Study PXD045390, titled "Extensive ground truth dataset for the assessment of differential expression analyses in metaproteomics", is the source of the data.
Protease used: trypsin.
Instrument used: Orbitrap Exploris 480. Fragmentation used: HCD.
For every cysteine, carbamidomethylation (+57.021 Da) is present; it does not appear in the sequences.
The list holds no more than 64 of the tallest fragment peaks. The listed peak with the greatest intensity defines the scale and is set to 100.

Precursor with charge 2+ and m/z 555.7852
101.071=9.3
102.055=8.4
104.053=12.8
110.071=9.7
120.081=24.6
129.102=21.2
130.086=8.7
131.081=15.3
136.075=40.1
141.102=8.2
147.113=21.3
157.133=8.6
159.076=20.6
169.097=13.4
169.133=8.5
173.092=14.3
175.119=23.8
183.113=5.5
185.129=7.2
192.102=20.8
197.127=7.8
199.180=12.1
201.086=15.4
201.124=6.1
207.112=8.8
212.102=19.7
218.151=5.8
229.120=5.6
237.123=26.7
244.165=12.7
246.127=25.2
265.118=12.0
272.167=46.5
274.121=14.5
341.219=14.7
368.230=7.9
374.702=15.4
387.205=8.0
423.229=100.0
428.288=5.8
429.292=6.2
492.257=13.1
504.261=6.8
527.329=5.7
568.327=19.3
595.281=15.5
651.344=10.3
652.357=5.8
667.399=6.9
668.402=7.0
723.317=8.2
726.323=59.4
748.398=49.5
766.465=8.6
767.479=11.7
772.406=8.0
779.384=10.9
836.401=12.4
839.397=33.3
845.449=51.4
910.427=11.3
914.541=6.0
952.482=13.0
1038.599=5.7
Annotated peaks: 101.071 [imm(Q)]; 102.055 [imm(E)]; 104.053 [imm(M)]; 131.081 [a2]; 136.075 [imm(Y)]; 159.076 [b2]; 175.119 [y1]; 244.165 [a3]; 595.281 [y4]; 726.323 [y5]; 839.397 [y6]; 952.482 [y7]
Best match: SALIMEQYR - 90%
Modified residues: none | Monoisotopic mass: 1109.5539 Da | Precursor error: +1.7 ppm | Bonds covered: 5 of 8 | Precursor neutral mass: 1109.556 Da | Residues whose order the peaks leave open: S1-A2, E6-Y8